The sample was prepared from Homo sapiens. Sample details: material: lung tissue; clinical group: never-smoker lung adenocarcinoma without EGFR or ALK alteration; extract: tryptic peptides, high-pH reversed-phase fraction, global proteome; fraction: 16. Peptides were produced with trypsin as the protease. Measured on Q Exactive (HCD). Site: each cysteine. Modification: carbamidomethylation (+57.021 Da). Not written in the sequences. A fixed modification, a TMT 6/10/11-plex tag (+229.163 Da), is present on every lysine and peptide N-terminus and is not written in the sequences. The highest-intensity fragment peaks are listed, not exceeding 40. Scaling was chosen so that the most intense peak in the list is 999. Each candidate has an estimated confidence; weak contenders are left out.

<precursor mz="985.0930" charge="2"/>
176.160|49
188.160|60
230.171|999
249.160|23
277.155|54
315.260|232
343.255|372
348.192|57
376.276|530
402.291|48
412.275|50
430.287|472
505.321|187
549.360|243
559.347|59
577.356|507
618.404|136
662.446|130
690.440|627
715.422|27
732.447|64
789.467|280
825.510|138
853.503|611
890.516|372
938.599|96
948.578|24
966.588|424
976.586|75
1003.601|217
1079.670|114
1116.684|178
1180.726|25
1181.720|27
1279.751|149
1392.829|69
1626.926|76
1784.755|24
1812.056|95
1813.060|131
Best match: LSFLYLITGNLEK, probability 99%
Calculated monoisotopic mass: 1968.1701 Da
Explained intensity: 94%
Backbone bonds with an ion: 12 of 12
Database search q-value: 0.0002
Source protein: Coatomer subunit alpha (COPA, P53621)
Taxon: Homo sapiens
Observed mass: 1968.171 Da
Peaks accounted for: 230.171 is tag ion; 249.160 is int LY-CO; 277.155 is int LY; 315.260 is a1; 343.255 is b1; 348.192 is int SFL; 376.276 is y1; 402.291 is a2; 412.275 is b2-H2O; 430.287 is b2; 505.321 is y2; 549.360 is a3; 559.347 is b3-H2O; 577.356 is b3; 618.404 is y3; 662.446 is a4; 690.440 is b4; 715.422 is y4-NH3; 732.447 is y4; 789.467 is y5; 825.510 is a5; 853.503 is b5; 890.516 is y6; 948.578 is b6-H2O; 966.588 is b6; 976.586 is precursor-NH3^2+; 1003.601 is y7; 1079.670 is b7; 1116.684 is y8; 1180.726 is b8; 1181.720 is b8 isotope; 1279.751 is y9; 1392.829 is y10; 1626.926 is y12